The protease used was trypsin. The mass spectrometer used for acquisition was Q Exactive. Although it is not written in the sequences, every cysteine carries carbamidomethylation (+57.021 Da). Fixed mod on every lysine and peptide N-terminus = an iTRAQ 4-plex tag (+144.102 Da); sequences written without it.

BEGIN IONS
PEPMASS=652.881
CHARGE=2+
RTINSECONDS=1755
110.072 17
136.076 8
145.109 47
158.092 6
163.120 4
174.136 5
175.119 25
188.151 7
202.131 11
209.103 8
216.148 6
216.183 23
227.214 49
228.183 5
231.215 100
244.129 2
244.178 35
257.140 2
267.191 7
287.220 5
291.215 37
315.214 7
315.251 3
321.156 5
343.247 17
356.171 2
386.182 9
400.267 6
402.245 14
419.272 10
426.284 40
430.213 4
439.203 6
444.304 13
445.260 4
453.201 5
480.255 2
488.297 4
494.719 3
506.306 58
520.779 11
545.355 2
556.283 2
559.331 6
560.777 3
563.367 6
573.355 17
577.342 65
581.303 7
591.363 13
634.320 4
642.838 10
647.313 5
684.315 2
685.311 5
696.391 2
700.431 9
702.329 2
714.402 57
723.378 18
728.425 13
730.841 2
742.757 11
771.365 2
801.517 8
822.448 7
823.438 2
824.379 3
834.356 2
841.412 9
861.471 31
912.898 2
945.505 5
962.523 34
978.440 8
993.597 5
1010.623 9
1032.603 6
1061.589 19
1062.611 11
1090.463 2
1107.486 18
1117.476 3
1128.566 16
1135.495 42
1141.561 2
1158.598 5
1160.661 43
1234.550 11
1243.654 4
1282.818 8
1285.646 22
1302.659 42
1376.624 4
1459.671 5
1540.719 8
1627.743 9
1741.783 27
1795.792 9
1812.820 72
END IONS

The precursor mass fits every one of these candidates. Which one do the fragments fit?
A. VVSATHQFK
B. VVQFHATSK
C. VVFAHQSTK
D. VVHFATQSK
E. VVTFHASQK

Result: E, VVTFHASQK. Ion matches (b and y): 5 for A, 5 for B, 5 for C, 6 for D and 12 for E.

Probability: 99%
Ions assigned:
m/z 110.072: immonium H
m/z 145.109: whole tag
m/z 216.183: a1+
m/z 244.178: b1+
m/z 291.215: y1+
m/z 315.251: a2+
m/z 343.247: b2+
m/z 356.171: FHA internal
m/z 386.182: TFH internal
m/z 402.245: y2-NH3+
m/z 419.272: y2+
m/z 426.284: b3-H2O+
m/z 488.297: y3-H2O+
m/z 506.306: y3+
m/z 559.331: y4-H2O+
m/z 563.367: a4+
m/z 573.355: b4-H2O+
m/z 577.342: y4+
m/z 591.363: b4+
m/z 696.391: y5-H2O+
m/z 700.431: a5+
m/z 714.402: y5+
m/z 728.425: b5+
m/z 861.471: y6+
m/z 962.523: y7+
m/z 1061.589: y8+